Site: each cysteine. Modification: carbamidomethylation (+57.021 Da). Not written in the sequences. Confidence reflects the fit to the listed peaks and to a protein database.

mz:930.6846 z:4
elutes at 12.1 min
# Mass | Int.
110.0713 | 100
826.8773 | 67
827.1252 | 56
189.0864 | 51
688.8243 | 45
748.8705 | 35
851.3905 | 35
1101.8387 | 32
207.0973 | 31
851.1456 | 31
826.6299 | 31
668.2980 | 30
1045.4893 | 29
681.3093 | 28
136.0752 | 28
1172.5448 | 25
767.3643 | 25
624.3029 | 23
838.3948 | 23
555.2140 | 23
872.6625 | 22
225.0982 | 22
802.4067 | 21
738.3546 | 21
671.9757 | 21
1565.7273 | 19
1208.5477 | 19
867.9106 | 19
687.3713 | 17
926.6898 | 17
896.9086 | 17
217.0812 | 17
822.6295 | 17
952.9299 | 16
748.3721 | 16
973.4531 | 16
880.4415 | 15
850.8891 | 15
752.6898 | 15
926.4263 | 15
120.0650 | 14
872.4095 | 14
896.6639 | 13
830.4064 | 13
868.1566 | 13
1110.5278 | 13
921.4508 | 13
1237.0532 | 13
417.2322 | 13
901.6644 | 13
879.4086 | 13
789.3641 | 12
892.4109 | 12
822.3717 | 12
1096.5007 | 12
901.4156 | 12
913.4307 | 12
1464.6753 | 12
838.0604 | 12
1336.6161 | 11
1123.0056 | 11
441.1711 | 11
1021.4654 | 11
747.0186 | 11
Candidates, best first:
1) SESHNIVITEHEVAQDDHLTQQYNEDRNPIST [high]
Molecular formula: C155H239N47O60; Error: -0.1 ppm; Share of listed intensity explained: 61%; Bond coverage: 22 of 31; Source protein: Semenogelin-2 (SEMG2, Q02383); Residues: 551-582; Observed mass: 3718.709 Da; Stretches of unproven order: S1-E2, S3-H4, T9-E10, A14-D17, N24-E25, R27-N28, P29-I30
Ions assigned: 110.0713 -> Imm-H, 120.0650 -> y1, 136.0752 -> Imm-Y, 189.0864 -> a2, 207.0973 -> y2, 217.0812 -> b2, 225.0982 -> int SH, 417.2322 -> y4, 441.1711 -> b4, 555.2140 -> b5, 624.3029 -> b11²⁺, 668.2980 -> b6, 681.3093 -> b18³⁺, 687.3713 -> y6, 688.8243 -> b12²⁺, 738.3546 -> b13²⁺, 752.6898 -> b20³⁺, 767.3643 -> b7, 802.4067 -> y7, 838.0604 -> b22³⁺, 838.3948 -> b22³⁺ M+1, 880.4415 -> b8, 892.4109 -> b23³⁺, 913.4307 -> y8-H2O, 926.4263 -> precursor-NH3⁴⁺, 952.9299 -> b17²⁺, 973.4531 -> b25³⁺, 1021.4654 -> b18²⁺, 1045.4893 -> y9, 1101.8387 -> b28³⁺, 1110.5278 -> b10, 1123.0056 -> y19²⁺, 1172.5448 -> y20²⁺, 1208.5477 -> y10, 1237.0532 -> y21²⁺, 1336.6161 -> y11, 1464.6753 -> y12, 1565.7273 -> y13

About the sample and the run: The sample material stems from Homo sapiens. Development of a multiplex selected reaction monitoring assay for 15 human tissue kallikreins using synthetic heavy-labeled peptides. Performance was tested on several mass spectrometers and on seminal plasma, sweat and cervico-vaginal fluid. Sample details: material: seminal plasma. Fragmentation = HCD.